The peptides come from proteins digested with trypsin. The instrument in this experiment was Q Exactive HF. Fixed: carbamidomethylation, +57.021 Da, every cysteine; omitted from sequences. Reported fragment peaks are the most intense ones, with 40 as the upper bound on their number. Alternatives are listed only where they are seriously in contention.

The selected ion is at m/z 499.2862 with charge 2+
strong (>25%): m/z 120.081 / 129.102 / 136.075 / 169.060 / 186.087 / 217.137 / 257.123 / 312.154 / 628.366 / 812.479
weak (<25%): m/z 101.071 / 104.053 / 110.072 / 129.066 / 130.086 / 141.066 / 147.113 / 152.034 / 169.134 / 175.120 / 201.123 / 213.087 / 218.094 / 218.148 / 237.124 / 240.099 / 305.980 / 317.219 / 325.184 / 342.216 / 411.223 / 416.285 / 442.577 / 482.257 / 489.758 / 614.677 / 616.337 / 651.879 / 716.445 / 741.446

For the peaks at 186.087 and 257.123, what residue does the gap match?
The match is alanine (A): gap 71.036, residue mass 71.037.

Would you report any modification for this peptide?
No, there is none to report.

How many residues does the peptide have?
Length: 10 residues.

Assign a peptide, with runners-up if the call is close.
GQALPDVVAK
Assignment confidence: 0.99

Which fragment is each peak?
628.366: y6
186.087: b2
129.102: y1-18
257.123: b3
169.060: b2-17
312.154: PDV internal
812.479: y8
130.086: y1-17
147.113: y1
213.087: PD internal
411.223: PDVV internal
317.219: y3
240.099: b3-17
741.446: y7
416.285: y4
482.257: PDVVA internal
201.123: y2-17
101.071: imm(Q)
218.148: y2

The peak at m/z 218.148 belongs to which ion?
Assignment for m/z 218.148: y2, i.e. the last 2 residues (AK), charge 1+.

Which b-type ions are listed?
b2 and b3.

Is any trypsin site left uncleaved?
Zero.